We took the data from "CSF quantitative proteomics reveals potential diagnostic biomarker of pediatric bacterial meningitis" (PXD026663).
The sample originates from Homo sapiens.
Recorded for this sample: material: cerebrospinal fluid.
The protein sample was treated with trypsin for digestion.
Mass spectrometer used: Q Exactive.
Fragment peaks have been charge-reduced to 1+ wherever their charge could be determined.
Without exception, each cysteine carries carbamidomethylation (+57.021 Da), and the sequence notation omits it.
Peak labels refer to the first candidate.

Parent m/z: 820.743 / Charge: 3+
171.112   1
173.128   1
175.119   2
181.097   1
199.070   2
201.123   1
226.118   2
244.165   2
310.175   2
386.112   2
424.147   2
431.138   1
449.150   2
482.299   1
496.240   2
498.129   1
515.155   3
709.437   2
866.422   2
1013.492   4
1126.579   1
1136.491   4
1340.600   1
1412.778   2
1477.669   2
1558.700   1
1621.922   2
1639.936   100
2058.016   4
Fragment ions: 1340.60 (y10) | 1477.67 (y11) | 2058.02 (y17) | 171.11 (b2) | 1558.70 (y12-H2O)
Suggested sequence: IGMTPTVIAVHYLDETEQWEK
Posterior probability: 0.60
Precursor neutral mass: 2459.207 Da